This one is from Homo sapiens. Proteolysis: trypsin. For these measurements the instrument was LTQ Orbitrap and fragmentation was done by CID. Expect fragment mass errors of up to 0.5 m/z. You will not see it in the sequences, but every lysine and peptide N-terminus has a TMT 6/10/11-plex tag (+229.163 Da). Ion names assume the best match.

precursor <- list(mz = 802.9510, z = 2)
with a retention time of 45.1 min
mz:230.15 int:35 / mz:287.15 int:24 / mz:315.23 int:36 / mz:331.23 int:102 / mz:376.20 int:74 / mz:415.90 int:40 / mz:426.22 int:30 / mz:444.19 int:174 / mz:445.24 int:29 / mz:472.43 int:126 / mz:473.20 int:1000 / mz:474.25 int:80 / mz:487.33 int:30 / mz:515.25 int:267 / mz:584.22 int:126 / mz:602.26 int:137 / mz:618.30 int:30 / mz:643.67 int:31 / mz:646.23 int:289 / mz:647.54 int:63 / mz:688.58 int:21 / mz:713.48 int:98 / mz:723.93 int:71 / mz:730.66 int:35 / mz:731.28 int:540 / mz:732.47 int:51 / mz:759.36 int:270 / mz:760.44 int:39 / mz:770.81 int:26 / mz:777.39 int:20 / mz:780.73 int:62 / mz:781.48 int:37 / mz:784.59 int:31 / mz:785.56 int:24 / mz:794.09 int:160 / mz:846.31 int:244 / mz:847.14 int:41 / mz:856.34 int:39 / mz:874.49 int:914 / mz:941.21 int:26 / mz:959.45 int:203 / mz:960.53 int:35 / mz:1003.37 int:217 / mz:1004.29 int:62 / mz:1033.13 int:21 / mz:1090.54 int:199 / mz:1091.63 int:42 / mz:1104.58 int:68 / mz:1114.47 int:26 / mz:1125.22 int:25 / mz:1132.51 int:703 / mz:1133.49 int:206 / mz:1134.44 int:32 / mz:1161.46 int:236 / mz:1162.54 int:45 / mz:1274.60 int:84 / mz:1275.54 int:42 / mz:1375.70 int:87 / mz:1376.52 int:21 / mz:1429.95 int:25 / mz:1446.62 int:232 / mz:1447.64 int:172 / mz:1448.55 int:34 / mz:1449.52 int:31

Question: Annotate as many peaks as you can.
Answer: 331.23 = b1; 376.20 = y1; 426.22 = b2-H2O; 444.19 = b2; 445.24 = b2 13C; 473.20 = y2; 474.25 = y2 13C; 487.33 = a3; 515.25 = b3; 584.22 = y3-H2O; 602.26 = y3; 618.30 = a4; 646.23 = b4; 731.28 = y4; 732.47 = y4 13C; 759.36 = b5; 760.44 = b5 13C; 794.09 = precursor-H2O++; 846.31 = y5; 847.14 = y5 13C; 856.34 = b6-H2O; 874.49 = b6; 959.45 = y6; 960.53 = y6 13C; 1003.37 = b7; 1004.29 = b7 13C; 1090.54 = y7; 1091.63 = y7 13C; 1104.58 = a8; 1114.47 = b8-H2O; 1132.51 = b8; 1133.49 = b8 13C; 1161.46 = y8; 1162.54 = y8 13C; 1274.60 = y9; 1275.54 = y9 13C

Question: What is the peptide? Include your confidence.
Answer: TLAMLDEEPK
How sure: 99%

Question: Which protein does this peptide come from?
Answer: Replication factor C subunit 1 (RFC1, P35251), residues 228 to 237.

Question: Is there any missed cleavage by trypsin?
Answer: It has none.

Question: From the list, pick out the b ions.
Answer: b1, b2, b3, b4, b5, b6, b7 and b8.

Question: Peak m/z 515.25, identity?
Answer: The signal at m/z 515.25 corresponds to b3, namely the first 3 residues (TLA), charge 1+.